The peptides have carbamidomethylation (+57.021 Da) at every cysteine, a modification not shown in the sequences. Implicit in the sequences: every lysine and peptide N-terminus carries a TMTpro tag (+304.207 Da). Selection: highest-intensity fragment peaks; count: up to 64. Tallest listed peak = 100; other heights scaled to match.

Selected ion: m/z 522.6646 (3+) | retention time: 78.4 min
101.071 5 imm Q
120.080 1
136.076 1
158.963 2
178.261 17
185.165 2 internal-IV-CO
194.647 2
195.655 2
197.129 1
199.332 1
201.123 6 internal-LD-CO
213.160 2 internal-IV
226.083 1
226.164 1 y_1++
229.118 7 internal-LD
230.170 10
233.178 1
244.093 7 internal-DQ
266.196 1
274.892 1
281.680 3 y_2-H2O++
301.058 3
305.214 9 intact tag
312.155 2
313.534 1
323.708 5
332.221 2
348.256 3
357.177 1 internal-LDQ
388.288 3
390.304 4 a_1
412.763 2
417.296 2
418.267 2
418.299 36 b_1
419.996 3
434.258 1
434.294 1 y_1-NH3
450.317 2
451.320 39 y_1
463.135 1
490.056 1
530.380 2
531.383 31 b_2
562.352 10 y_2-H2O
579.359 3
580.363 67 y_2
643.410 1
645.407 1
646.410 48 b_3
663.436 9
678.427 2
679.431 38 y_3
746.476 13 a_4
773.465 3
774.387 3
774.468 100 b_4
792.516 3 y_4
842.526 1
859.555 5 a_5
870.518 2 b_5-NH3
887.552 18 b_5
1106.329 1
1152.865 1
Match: LLDQIVEK
Reliability: very strong, 99%
Mods: only the fixed ones
Precursor error: +2.2 ppm
Intensity explained: 82%
Bond coverage: 7 of 7
Species: Mus musculus
Measured neutral mass: 1564.972 Da
Order not fixed by the main ion series: none

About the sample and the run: The sample was taken from Mus musculus. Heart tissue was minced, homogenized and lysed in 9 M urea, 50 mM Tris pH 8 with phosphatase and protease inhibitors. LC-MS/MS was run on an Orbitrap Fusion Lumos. Conditions of this sample: material: heart. Enzyme: trypsin. Spectra were recorded on Orbitrap Fusion Lumos using HCD fragmentation.